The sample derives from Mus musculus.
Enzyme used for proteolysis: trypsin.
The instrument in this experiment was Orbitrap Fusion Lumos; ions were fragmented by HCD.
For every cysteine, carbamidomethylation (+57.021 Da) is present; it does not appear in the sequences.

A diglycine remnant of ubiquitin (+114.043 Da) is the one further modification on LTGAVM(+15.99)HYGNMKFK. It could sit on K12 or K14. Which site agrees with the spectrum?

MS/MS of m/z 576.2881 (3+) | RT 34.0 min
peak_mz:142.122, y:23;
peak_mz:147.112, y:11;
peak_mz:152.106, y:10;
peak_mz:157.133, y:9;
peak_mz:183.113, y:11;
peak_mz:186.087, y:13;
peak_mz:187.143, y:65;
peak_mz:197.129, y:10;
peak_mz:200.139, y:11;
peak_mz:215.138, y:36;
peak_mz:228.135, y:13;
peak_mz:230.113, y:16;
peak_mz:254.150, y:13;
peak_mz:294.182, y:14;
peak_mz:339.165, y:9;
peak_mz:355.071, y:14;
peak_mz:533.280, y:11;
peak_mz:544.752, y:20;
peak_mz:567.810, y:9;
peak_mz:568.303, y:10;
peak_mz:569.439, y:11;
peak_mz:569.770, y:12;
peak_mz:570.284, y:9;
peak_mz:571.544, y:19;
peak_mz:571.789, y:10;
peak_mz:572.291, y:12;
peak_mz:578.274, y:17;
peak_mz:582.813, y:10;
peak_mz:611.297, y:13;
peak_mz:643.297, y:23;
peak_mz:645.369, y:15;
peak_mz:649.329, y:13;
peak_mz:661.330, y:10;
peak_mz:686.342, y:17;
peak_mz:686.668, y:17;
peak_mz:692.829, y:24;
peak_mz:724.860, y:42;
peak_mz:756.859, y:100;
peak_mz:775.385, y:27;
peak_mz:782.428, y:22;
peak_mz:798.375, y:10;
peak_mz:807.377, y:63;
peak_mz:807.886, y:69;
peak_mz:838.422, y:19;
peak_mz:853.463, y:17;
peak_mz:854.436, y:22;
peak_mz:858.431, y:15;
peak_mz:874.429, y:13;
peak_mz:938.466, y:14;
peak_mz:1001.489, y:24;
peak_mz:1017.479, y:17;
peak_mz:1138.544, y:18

The modification is on K12: LTGAVM(+15.99)HYGNMK(+114.04)FK. y1 at 147.112 and y2 at 294.182 will fit K12 but will not fit K14.

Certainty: 0.90
Labelled peaks: {"147.112": "y1", "187.143": "a2", "197.129": "b2-H2O", "215.138": "b2", "228.135": "int(GAV)", "230.113": "int(TGA)", "254.150": "b3-H2O", "294.182": "y2", "569.770": "y8^2", "570.284": "precursor-H2O^3", "611.297": "y9-CH4SO^2", "643.297": "y9^2", "692.829": "y10^2", "724.860": "y12-CH4SO^2", "756.859": "y12^2", "775.385": "y13-CH4SO^2", "798.375": "y13-H2O^2", "807.377": "y13^2", "807.886": "y13^2 iso1", "838.422": "y6", "1001.489": "y7", "1138.544": "y8"}